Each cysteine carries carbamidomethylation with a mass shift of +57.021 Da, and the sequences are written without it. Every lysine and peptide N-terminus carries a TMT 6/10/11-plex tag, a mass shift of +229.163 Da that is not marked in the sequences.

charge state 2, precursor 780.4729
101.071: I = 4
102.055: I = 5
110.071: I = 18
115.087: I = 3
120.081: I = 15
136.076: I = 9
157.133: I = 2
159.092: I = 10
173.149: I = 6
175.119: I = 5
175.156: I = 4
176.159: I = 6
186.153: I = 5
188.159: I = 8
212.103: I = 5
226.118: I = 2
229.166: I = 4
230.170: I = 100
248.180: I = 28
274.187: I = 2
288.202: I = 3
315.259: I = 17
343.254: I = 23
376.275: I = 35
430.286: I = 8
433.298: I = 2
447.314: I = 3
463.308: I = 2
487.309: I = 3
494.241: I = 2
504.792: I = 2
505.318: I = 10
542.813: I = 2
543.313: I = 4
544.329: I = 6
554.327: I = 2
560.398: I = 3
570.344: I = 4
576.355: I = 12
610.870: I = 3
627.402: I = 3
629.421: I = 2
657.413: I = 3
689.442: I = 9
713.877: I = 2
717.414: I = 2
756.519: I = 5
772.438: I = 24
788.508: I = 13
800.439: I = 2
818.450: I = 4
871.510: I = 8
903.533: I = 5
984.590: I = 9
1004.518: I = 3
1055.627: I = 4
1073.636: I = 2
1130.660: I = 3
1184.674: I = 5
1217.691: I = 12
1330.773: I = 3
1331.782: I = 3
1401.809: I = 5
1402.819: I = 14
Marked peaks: y1 376.275, y2 505.318, y3 576.355, y4 689.442, y5 788.508, y6 903.533, y8 1073.636, y9 1130.660, y10 1217.691, b1 343.254, b2 430.286, b3 487.309, b4 544.329, b5 657.413, b6 772.438, b7 871.510, b8 984.590, b9 1055.627, b10 1184.674, a1 315.259, a5 629.421, immonium E 102.055, whole tag 230.170
Possible peptides:
- ISGGLDVLAEK - 0.99
Molecular formula: C64[13C]8H124N14[15N]2O21; Intensity explained: 60%; Organism: Oreochromis niloticus; Order taken from the database: none

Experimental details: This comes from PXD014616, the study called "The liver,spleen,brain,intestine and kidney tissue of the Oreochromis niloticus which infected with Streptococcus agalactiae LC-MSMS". The sample comes from Oreochromis niloticus niloticus. The sample: fraction: 10. The proteins were cleaved with trypsin. Instrument: Q Exactive; fragmentation: HCD.